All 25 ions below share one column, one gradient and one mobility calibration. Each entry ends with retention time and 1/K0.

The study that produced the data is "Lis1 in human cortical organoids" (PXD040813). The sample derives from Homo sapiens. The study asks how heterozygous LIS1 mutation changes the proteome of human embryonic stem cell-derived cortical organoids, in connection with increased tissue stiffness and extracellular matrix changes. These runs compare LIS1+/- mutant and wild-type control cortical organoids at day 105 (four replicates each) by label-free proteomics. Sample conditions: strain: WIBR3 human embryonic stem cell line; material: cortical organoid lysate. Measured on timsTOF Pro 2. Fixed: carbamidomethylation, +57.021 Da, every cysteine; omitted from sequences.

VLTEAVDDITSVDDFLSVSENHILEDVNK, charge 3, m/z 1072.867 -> 1/K0 1.058, RT 99.1 min
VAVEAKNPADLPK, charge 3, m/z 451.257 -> 1/K0 0.770, RT 24.4 min
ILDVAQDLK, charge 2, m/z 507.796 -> 1/K0 0.811, RT 43.9 min
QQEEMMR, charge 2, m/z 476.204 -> 1/K0 0.808, RT 7.9 min
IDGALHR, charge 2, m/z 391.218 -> 1/K0 0.722, RT 5.8 min
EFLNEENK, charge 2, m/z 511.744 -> 1/K0 0.834, RT 17.1 min
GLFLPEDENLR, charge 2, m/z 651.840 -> 1/K0 0.921, RT 54.9 min
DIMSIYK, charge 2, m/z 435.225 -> 1/K0 0.740, RT 43.3 min
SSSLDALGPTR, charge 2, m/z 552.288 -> 1/K0 0.827, RT 27.6 min
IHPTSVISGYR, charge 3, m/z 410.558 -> 1/K0 0.705, RT 27.7 min
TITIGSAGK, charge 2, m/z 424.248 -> 1/K0 0.751, RT 15.1 min
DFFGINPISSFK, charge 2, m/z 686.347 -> 1/K0 0.924, RT 78.6 min
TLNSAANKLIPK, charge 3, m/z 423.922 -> 1/K0 0.678, RT 29.7 min
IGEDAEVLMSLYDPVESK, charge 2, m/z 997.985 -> 1/K0 1.116, RT 76.3 min
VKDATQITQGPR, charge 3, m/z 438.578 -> 1/K0 0.711, RT 11.6 min
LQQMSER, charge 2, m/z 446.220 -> 1/K0 0.762, RT 6.8 min
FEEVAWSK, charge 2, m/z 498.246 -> 1/K0 0.806, RT 33.7 min
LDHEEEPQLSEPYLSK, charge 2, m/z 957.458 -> 1/K0 1.076, RT 41.1 min
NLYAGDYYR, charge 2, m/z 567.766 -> 1/K0 0.870, RT 31.2 min
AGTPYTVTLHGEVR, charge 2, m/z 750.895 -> 1/K0 0.992, RT 31.1 min
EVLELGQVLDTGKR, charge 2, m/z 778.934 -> 1/K0 1.070, RT 52.6 min
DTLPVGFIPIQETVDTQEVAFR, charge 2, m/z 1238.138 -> 1/K0 1.250, RT 87.7 min
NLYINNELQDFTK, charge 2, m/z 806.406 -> 1/K0 1.026, RT 59.1 min
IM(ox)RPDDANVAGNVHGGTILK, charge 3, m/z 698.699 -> 1/K0 0.962, RT 32.5 min
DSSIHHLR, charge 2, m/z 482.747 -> 1/K0 0.807, RT 3.6 min